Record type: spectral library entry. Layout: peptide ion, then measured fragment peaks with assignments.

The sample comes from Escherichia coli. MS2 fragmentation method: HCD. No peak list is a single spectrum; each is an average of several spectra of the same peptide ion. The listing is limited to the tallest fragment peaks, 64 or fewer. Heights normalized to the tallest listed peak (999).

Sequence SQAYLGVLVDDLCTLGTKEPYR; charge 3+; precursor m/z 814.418
- 90.095, 194
- 92.564, 299
- 101.071, 85 [imm(Q)]
- 105.066, 403
- 110.071, 100
- 120.080, 319
- 129.102, 314 [int(GV-CO)]
- 136.075, 760 [imm(Y)]
- 137.116, 127
- 157.097, 62 [int(GV)]
- 175.118, 201 [y(1)]
- 185.127, 113
- 185.164, 135
- 199.071, 102 [b(2)-NH3]
- 199.180, 217
- 201.123, 73
- 207.112, 91 [int(AY-CO)]
- 216.097, 999 [b(2)]
- 235.107, 121 [int(AY)]
- 249.159, 147 [int(YL-CO)]
- 270.108, 97 [b(3)-NH3]
- 277.154, 69 [int(YL)]
- 287.134, 544 [b(3)]
- 334.174, 81 [int(YLG)]
- 435.233, 377 [y(3)]
- 564.273, 78 [y(4)]
- 850.438, 357 [y(7)]
- 963.519, 90 [y(8)]
- 1064.564, 121 [y(9)]
- 1167.576, 217 [y(10)]
- 1280.659, 96 [y(11)]
- 1396.687, 97
- 1510.709, 98 [y(13)]
- 1511.708, 135 [y(13) M+1]
Assignment confidence: high, 99%

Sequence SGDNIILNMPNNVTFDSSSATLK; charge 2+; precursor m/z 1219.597
- 200.140, 58
- 212.103, 62 [int(PN)]
- 230.077, 75 [int(DN)]
- 244.130, 233
- 260.197, 52 [y(2)]
- 329.109, 88
- 343.162, 55 [int(DNI)]
- 350.135, 110 [int(FDS)]
- 357.104, 85 [b(4)-NH3]
- 361.245, 74 [y(3)]
- 374.131, 285 [b(4)]
- 397.214, 63
- 400.183, 55 [int(GDNI)]
- 425.217, 87 [int(PNNV)]
- 432.282, 50 [y(4)]
- 442.193, 238
- 449.204, 104
- 452.178, 78
- 459.221, 293 [a(5)]
- 468.245, 43
- 469.203, 92 [b(5)-H2O]
- 470.189, 395 [b(5)-NH3]
- 487.215, 546 [b(5)]
- 519.314, 64 [y(5)]
- 525.231, 52
- 527.283, 49
- 555.278, 194
- 556.272, 49
- 565.263, 64
- 572.304, 96 [a(6)]
- 582.288, 76 [b(6)-H2O]
- 583.273, 194 [b(6)-NH3]
- 600.300, 224 [b(6)]
- 606.346, 70 [y(6)]
- 668.364, 46
- 680.287, 44
- 693.379, 237 [y(7)]
- 695.373, 48 [b(7)-H2O]
- 696.359, 67 [b(7)-NH3]
- 697.318, 72
- 713.384, 102 [b(7)]
- 788.361, 56
- 793.373, 60
- 808.406, 147 [y(8)]
- 810.402, 139 [b(8)-NH3]
- 827.423, 70 [b(8)]
- 828.364, 50
- 845.384, 45
- 853.516, 384
- 941.445, 109 [b(9)-NH3]
- 955.469, 130 [y(9)]
- 958.467, 171 [b(9)]
- 1056.522, 300 [y(10)]
- 1155.588, 76 [y(11)]
- 1269.632, 77 [y(12)]
- 1383.674, 58 [y(13)]
- 1462.719, 87 [y(14)-H2O]
- 1463.712, 111 [y(14)-NH3]
- 1480.730, 999 [y(14)]
- 1611.772, 233 [y(15)]
- 1708.791, 60 [y(16)-NH3]
- 1725.817, 302 [y(16)]
- 1838.909, 274 [y(17)]
- 1951.988, 108 [y(18)]
Assignment confidence: high, 99%

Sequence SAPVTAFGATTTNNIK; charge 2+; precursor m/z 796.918
- 102.055, 92
- 110.071, 195
- 120.081, 149 [imm(F)]
- 129.102, 240 [y(1)-H2O]
- 130.086, 128 [y(1)-NH3]
- 131.082, 122 [a(2)]
- 136.076, 410
- 141.103, 288
- 143.118, 63
- 147.113, 252 [y(1)]
- 159.077, 120 [b(2)]
- 169.098, 261
- 169.134, 999
- 171.113, 93
- 175.119, 306
- 183.113, 169
- 187.071, 69
- 197.129, 599
- 201.123, 533
- 207.113, 405
- 229.094, 70
- 229.118, 97
- 244.166, 189
- 254.150, 109
- 256.130, 357 [b(3)]
- 258.108, 74
- 260.197, 70 [y(2)]
- 280.166, 389 [int(PVT-H2O)]
- 284.125, 634
- 298.176, 437 [int(PVT)]
- 313.152, 70
- 327.166, 110
- 330.141, 81 [int(TNN)]
- 351.204, 166
- 355.162, 307
- 357.214, 62 [y(3)-NH3]
- 374.241, 122 [y(3)]
- 389.251, 104
- 420.225, 79
- 431.190, 59 [int(TTNN)]
- 438.235, 69 [b(5)-H2O]
- 471.257, 79 [y(4)-NH3]
- 488.285, 210 [y(4)]
- 490.229, 159
- 491.265, 64
- 509.281, 102
- 526.311, 158
- 589.333, 166 [y(5)]
- 660.295, 73
- 682.401, 331
- 690.380, 149 [y(6)]
- 791.427, 138 [y(7)]
- 845.462, 412
- 862.468, 85 [y(8)]
- 919.485, 340 [y(9)]
- 920.475, 68 [y(9) M+1]
- 1008.530, 267
- 1066.552, 233 [y(10)]
- 1079.566, 266
- 1137.588, 135 [y(11)]
- 1194.596, 236
- 1238.638, 204 [y(12)]
- 1265.632, 201
- 1362.685, 174
Assignment confidence: high, 99%